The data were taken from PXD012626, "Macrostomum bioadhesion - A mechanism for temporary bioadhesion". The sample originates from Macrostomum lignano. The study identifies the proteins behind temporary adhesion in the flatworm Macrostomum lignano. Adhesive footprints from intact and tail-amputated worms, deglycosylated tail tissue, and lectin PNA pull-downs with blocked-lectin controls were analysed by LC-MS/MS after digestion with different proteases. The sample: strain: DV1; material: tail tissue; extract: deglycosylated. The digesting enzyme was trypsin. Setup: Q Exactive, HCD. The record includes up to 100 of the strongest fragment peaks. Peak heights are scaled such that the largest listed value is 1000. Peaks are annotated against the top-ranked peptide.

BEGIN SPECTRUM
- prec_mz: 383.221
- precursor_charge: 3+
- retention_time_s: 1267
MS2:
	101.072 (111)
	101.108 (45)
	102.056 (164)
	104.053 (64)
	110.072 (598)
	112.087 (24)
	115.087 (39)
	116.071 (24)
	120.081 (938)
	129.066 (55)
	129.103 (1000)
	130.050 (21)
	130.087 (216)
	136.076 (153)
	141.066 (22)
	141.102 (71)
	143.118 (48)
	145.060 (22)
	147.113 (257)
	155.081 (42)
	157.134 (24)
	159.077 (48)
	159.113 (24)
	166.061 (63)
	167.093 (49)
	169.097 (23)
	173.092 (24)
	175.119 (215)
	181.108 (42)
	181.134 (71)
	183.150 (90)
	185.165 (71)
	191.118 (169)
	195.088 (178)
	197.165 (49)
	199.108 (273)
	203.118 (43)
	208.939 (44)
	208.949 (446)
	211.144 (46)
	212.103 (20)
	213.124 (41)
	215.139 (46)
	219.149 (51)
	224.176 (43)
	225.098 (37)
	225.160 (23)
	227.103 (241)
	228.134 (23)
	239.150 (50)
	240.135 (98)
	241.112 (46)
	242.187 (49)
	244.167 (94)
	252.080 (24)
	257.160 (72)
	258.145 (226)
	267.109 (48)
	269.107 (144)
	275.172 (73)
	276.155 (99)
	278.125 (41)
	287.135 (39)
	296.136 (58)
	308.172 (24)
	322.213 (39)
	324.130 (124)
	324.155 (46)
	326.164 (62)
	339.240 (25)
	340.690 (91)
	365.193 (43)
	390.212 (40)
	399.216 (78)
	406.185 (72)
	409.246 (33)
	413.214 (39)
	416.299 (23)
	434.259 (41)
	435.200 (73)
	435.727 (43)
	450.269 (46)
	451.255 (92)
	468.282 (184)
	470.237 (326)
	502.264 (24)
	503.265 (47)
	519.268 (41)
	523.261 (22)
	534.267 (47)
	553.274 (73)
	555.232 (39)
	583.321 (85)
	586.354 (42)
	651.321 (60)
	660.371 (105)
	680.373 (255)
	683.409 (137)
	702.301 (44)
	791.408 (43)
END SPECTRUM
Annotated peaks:
| m/z | ion |
|---|---|
| 147.113 | y1 +K |
| 276.155 | y2 +E |
| 413.214 | y3 +H |
| 470.237 | y4 +G |
| 583.321 | y5 +I |
| 680.373 | y6 +P |
| 340.690 | y6(2+) |
| 242.187 | b2 +KL |
| 339.240 | b3 +P |
| 468.282 | b4 +E |
| 129.103 | y1-H2O |
| 130.087 | y1-NH3 |
| 258.145 | y2-H2O |
| 791.408 | y7-H2O |
| 224.176 | b2-H2O |
| 225.160 | b2-NH3 |
| 322.213 | b3-NH3 |
| 450.269 | b4-H2O |
| 451.255 | b4-NH3 |
| 101.108 | a1 |
| 308.172 | int. IGH |
| 324.130 | int. GHE |
| 324.155 | int. PEP |
| 534.267 | int. PIGHE |
| 102.056 | imm E |
| 110.072 | imm H |
Peptide: KLPEPIGHEK (0.99)
Chemical formula: C52H86N14O15 | Calculated mass: 1146.6397 Da | Explained intensity: 41% | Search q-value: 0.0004 | Measured neutral mass: 1146.641 Da